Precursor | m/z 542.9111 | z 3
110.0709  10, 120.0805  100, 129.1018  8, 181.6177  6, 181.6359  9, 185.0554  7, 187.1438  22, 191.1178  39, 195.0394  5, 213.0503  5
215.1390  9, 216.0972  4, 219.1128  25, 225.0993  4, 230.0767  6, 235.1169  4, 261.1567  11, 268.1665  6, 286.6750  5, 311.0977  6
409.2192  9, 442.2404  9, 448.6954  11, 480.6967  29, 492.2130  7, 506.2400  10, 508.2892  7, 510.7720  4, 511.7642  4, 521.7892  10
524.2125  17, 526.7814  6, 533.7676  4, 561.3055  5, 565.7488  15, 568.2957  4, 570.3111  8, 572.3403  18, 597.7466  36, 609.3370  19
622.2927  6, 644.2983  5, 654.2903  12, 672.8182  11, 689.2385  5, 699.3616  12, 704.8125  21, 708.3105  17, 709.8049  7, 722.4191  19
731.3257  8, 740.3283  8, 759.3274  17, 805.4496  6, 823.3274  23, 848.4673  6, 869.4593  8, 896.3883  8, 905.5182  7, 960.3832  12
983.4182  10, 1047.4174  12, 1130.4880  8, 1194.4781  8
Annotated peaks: 120.08 Imm-F; 191.12 a2; 597.75 y10^2; 480.70 y8^2; 219.11 b2; 823.33 y7; 187.14 int TI-28; 704.81 y12^2; 524.21 y9^2; 759.33 y7-64; 565.75 y10-64^2; 1047.42 y9; 654.29 y11^2; 960.38 y8; 672.82 y12-64^2; 448.70 y8-64^2; 110.07 Imm-H; 506.24 y4; 983.42 y9-64; 215.14 int TI; 442.24 y4-64; 740.33 y13^2; 731.33 y13-18^2; 1130.49 y10-64; 1194.48 y10; 896.39 y8-64; 492.21 y9-64^2; 622.29 y11-64^2; 644.30 y6-64; 225.10 int SH
Candidate: FATIFSHDSDSM[Oxidation]PR
ID confidence: confident, 99%
Formula: C70H103N19O24S
Calculated mass: 1625.7144 Da
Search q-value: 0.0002
Order taken from the database: D8-D10, S11-R14

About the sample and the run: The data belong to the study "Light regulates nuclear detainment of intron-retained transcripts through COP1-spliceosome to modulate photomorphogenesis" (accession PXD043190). Derived from Arabidopsis thaliana. Sample details: genotype: DCS3 overexpression (HA tag); treatment: immunoprecipitation bait DCS3 (HA tag). Protease: trypsin. MS2 spectra: HCD, acquired on Orbitrap Fusion.